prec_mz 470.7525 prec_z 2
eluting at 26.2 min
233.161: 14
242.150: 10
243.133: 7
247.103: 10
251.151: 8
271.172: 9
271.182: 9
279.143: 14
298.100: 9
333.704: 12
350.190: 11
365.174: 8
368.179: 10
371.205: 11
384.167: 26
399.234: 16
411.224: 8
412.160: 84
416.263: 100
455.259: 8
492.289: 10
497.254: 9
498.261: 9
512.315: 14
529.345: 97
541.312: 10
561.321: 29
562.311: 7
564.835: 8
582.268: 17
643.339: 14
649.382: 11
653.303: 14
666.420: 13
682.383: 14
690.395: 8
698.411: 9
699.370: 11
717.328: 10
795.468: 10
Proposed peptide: EIHC[+57.0215]LIR
P(correct): 0.40
Competing matches: something unlisted (prob. 0.60)
Assignments:
233.161: 14 <unassigned>
242.150: 10 <unassigned>
243.133: 7 <b(2)>
247.103: 10 <unassigned>
251.151: 8 <unassigned>
271.172: 9 <y(2)-NH3>
271.182: 9 <unassigned>
279.143: 14 <unassigned>
298.100: 9 <unassigned>
333.704: 12 <unassigned>
350.190: 11 <unassigned>
365.174: 8 <unassigned>
368.179: 10 <unassigned>
371.205: 11 <unassigned>
384.167: 26 <unassigned>
399.234: 16 <unassigned>
411.224: 8 <unassigned>
412.160: 84 <unassigned>
416.263: 100 <unassigned>
455.259: 8 <unassigned>
492.289: 10 <unassigned>
497.254: 9 <unassigned>
498.261: 9 <unassigned>
512.315: 14 <unassigned>
529.345: 97 <unassigned>
541.312: 10 <unassigned>
561.321: 29 <y(4)>
562.311: 7 <unassigned>
564.835: 8 <unassigned>
582.268: 17 <unassigned>
643.339: 14 <unassigned>
649.382: 11 <unassigned>
653.303: 14 <b(5)>
666.420: 13 <unassigned>
682.383: 14 <unassigned>
690.395: 8 <unassigned>
698.411: 9 <unassigned>
699.370: 11 <unassigned>
717.328: 10 <unassigned>
795.468: 10 <unassigned>

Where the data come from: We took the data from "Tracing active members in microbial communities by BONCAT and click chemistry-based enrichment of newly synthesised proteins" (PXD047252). Species in the dataset: Saccharomyces cerevisiae and Escherichia coli str. K-12 substr. W3110. Sample details: extract: newly synthesised protein eluate (amino acid-blocked streptavidin beads). Proteins were cut into peptides with trypsin. The experiment used Bruker Daltonics timsTOF series as its mass spectrometer.